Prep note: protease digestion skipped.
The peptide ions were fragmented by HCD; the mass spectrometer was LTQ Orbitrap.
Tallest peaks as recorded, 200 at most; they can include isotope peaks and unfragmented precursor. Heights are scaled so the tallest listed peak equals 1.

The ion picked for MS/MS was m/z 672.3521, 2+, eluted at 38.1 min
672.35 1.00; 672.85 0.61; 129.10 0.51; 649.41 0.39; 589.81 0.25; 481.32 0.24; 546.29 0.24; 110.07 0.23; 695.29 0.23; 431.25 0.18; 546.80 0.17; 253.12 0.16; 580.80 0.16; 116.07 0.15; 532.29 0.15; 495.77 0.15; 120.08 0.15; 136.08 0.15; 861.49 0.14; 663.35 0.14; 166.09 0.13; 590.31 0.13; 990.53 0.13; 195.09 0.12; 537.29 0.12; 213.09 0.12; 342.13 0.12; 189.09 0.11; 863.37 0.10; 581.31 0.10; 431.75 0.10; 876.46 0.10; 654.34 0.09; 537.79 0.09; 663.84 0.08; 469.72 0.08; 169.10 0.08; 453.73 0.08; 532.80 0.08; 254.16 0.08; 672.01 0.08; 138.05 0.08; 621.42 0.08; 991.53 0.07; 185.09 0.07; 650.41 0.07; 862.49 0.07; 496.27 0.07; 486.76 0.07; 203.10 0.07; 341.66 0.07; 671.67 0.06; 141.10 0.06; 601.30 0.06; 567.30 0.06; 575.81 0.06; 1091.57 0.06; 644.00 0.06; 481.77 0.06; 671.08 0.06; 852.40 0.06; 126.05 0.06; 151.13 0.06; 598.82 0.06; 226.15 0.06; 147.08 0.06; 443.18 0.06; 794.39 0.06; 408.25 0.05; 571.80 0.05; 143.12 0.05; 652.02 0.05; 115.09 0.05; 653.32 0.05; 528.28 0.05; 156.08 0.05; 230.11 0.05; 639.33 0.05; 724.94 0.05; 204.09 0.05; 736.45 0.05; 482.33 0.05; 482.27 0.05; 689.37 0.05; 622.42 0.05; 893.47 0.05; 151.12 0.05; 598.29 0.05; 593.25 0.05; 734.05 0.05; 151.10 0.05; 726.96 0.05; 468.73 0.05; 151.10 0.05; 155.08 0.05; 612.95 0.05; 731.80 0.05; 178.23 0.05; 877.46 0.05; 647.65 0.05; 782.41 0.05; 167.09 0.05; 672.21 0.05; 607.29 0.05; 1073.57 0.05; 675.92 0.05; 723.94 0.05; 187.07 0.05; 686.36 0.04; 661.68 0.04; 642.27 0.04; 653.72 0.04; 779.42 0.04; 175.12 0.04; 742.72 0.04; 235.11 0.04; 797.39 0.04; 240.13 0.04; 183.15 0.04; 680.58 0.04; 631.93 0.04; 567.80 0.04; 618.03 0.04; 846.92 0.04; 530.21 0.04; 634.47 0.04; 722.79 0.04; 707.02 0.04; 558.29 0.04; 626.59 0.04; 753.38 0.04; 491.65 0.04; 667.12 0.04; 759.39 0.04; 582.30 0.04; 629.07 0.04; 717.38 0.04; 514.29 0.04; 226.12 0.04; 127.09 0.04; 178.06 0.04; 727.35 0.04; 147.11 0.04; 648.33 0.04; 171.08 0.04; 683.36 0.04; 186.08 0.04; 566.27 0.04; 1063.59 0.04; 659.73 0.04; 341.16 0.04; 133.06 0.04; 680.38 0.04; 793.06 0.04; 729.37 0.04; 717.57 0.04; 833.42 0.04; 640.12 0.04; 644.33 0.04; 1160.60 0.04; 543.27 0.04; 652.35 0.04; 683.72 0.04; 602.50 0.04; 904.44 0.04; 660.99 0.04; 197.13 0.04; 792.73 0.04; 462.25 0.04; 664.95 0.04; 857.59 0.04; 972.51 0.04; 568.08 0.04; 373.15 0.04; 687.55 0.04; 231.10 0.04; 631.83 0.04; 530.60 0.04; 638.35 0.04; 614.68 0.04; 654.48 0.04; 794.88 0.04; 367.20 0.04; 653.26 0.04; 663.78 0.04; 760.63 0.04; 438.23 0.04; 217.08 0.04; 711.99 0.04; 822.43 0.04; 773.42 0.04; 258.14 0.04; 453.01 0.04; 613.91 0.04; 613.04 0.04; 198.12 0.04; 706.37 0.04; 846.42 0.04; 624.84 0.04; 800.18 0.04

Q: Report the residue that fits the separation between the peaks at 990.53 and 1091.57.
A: Observed 101.04, residue mass 101.05, matched to threonine (T).

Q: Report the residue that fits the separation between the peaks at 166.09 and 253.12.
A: The distance between the peaks is 87.03, which fits the residue mass of serine (S), 87.03.

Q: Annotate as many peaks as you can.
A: y1 +F = 166.09 | y2 +S = 253.12 | y6 = 695.29 | y8 +PA = 863.37 | b2 +PR = 254.16 | b4 +VK = 481.32 | b6 +PA = 649.41 | b8 +PD = 861.49 | b8^2 = 431.25 | b9 +E = 990.53 | b9^2 = 495.77 | b10 +T = 1091.57 | b10^2 = 546.29 | b11^2 +S = 589.81 | y2-H2O = 235.11 | b9-H2O = 972.51 | b9-H2O^2 = 486.76 | b10-H2O = 1073.57 | b10-H2O^2 = 537.29 | b11-H2O = 1160.60 | b11-H2O^2 = 580.80 | a6 = 621.42 | a10 = 1063.59 | precursor-H2O^2 = 663.35 | precursor^2 = 672.35 | PDE internal = 342.13 | PDET internal = 443.18 | PDETS internal = 530.21 | imm F = 120.08 | b8^2+i = 431.75 | b4+i = 482.33 | b9^2+i = 496.27 | b10-H2O^2+i = 537.79 | b10^2+i = 546.80 | b11-H2O^2+i = 581.31 | b11^2+i = 590.31 | a6+i = 622.42 | b6+i = 650.41 | precursor-H2O^2+i = 663.84 | precursor^2+i = 672.85 | b8+i = 862.49 | b9+i = 991.53

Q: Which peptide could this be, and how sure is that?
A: PRVKPAPDETSF - very high

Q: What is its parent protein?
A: Interleukin enhancer-binding factor 2 (ILF2, Q12905), residues 42 to 53.